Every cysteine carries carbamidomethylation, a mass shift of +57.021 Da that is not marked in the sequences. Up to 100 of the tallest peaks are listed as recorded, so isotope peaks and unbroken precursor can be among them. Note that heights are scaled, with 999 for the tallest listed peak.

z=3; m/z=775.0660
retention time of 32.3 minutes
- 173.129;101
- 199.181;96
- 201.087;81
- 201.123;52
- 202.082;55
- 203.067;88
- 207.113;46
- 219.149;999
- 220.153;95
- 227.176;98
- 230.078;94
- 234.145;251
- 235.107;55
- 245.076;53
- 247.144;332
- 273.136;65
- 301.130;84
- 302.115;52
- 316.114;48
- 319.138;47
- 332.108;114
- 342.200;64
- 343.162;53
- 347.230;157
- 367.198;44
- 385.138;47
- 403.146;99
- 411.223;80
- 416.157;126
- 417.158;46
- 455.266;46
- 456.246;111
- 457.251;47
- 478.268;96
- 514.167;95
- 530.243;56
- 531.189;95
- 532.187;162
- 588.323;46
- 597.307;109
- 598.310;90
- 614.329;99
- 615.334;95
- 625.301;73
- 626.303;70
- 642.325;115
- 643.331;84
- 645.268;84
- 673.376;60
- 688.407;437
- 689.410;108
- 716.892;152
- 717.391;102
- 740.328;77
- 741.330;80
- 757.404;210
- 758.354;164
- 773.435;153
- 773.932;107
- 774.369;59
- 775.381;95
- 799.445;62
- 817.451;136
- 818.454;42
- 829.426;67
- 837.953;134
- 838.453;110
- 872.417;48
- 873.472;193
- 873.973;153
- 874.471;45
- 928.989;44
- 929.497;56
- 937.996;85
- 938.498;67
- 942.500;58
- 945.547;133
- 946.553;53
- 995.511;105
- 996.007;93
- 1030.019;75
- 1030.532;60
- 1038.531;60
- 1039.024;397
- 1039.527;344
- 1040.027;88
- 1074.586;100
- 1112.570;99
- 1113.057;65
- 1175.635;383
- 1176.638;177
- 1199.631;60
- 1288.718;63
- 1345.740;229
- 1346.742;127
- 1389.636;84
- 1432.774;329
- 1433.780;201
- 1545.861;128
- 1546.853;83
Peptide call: VFSN(+0.98)EAELSGITEKEPLMLSK
Match probability: 98%
Precursor mass error: +4.2 ppm; Share of listed intensity explained: 69%; Cleavages seen: 17 of 20; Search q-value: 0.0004; Stretches of unproven order: V1-F2, P16-L17, S20-K21
Fragment ions: 234.145 y2, 347.230 y3, 478.268 y4, 688.407 y6, 817.451 y7, 945.547 y8, 1074.586 y9, 1175.635 y10, 588.323 y10^2, 1288.718 y11, 1345.740 y12, 673.376 y12^2, 1432.774 y13, 716.892 y13^2, 1545.861 y14, 773.435 y14^2, 837.953 y15^2, 873.472 y16^2, 937.996 y17^2, 995.511 y18^2, 1039.024 y19^2, 247.144 b2, 799.445 y7-H2O, 928.989 y17-H2O^2, 1030.019 y19-H2O^2, 219.149 a2, 173.129 internal-LS-CO, 201.087 internal-EA, 201.123 internal-LS, 203.067 internal-SN(+0.98), 207.113 internal-FS-CO, 235.107 internal-FS, 245.076 internal-N(+0.98)E, 316.114 internal-N(+0.98)EA, 332.108 internal-SN(+0.98)E, 403.146 internal-SN(+0.98)EA, 455.266 internal-PLML, 220.153 a2 isotope, 689.410 y6 isotope, 717.391 y13^2 isotope, 773.932 y14^2 isotope, 818.454 y7 isotope, 838.453 y15^2 isotope, 873.973 y16^2 isotope, 874.471 y16^2 2nd isotope, 929.497 y17-H2O^2 isotope, 938.498 y17^2 isotope, 946.553 y8 isotope, 996.007 y18^2 isotope, 1039.527 y19^2 isotope, 1040.027 y19^2 2nd isotope, 1176.638 y10 isotope, 1346.742 y12 isotope, 1433.780 y13 isotope, 1546.853 y14 isotope

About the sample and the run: The sample was obtained from Ursus arctos arctos. Sample details: material: blood plasma (EDTA); extract: 50K MWCO filter permeate. The digestion used trypsin. Run on Q Exactive HF, fragmented with HCD.